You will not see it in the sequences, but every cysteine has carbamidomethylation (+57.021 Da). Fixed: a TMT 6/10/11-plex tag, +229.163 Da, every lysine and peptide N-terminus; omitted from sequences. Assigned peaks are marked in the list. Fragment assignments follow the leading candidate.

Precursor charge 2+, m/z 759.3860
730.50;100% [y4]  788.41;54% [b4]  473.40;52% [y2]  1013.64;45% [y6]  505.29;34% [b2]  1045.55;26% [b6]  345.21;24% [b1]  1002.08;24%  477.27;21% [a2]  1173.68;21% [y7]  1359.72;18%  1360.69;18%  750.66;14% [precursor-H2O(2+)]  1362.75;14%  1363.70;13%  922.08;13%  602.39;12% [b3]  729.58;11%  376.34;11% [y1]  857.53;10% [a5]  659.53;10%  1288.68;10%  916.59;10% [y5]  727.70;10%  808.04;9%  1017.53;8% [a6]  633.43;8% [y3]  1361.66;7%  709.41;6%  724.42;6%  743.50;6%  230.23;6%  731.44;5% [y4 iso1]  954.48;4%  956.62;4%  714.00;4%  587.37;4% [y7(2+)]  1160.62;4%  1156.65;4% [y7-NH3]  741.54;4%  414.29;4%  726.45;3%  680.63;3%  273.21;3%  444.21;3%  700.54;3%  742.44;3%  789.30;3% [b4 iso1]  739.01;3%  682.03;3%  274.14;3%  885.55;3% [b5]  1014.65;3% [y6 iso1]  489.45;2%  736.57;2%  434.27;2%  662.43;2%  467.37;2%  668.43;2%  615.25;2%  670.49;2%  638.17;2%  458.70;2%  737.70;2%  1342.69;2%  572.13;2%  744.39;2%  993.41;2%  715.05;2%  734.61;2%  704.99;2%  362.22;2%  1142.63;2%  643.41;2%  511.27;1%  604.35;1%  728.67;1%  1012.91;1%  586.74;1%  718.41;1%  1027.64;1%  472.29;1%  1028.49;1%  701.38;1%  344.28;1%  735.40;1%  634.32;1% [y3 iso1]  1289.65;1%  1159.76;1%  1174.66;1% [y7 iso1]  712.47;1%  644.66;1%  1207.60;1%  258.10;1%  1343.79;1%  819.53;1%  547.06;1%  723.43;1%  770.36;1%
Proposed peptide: DCPWPCPK
Confidence in the match: 99%
Calculated monoisotopic mass: 1516.7572 Da; Error: +0.1 ppm; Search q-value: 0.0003; Protein: NF-X1-type zinc finger protein NFXL1 (NFXL1, Q6ZNB6); Residues: 211-218; Species: Homo sapiens; Neutral mass: 1516.757 Da

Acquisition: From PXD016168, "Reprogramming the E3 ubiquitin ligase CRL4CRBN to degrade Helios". Organism(s): Homo sapiens. The sample: run type: fraction series; strain: Jurkat; material: cells; health: T-cell acute lymphoblastic leukemia cell line; time: 4 hours; tmt channels: vehicle (DMSO) x3, ALV1 1 µM, ALV2 1 µM; fraction: 12. Digestion was done with trypsin. Setup: Orbitrap Fusion Lumos, CID. Low-resolution MS/MS; allow 0.5 m/z on fragment masses.